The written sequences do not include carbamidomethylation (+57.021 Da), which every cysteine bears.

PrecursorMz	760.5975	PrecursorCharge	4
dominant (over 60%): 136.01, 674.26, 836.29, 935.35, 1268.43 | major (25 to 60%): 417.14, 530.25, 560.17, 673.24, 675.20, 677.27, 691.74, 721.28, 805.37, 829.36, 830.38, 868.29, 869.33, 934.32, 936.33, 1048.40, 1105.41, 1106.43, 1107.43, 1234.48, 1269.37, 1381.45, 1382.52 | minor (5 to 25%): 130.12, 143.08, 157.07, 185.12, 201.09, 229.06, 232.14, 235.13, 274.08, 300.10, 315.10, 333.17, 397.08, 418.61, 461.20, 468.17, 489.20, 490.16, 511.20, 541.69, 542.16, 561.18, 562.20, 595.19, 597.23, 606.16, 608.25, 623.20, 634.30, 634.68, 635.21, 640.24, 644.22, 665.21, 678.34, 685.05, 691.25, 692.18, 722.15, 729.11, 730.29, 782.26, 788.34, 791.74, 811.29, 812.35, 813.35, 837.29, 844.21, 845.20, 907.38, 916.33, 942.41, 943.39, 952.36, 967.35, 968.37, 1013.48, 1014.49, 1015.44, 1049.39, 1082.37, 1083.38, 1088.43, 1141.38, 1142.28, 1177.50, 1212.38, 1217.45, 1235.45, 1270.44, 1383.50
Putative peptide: AAIDEEM(ox)AHDPTVYVLGEDVGHYGGSYK
Chance of being right: 0.90
PTMs: oxidation on M7; Elemental formula: C133H195N33O47S; Calculated mass: 3038.3604 Da; Bond coverage: 10 of 27; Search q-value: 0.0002; Organism: Trichodesmium erythraeum; Measured neutral mass: 3038.361 Da; Stretches of unproven order: I3-V15, G17-E18, S26-K28
Fragment matches: 136.01 immonium Y, 143.08 b2, 397.08 y3, 511.20 y5, 674.26 y6, 675.20 y6 iso1, 811.29 y7, 868.29 y8, 967.35 y9, 968.37 y9 iso1, 1082.37 y10, 1268.43 y12, 1269.37 y12 iso1, 1381.45 y13, 1382.52 y13 iso1

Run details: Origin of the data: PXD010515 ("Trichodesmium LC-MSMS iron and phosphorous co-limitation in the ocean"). Species: Trichodesmium erythraeum IMS101. The sample: strain: IMS101. Digested with trypsin. Acquired on Orbitrap Fusion. Fragment m/z values are accurate only to about 0.5.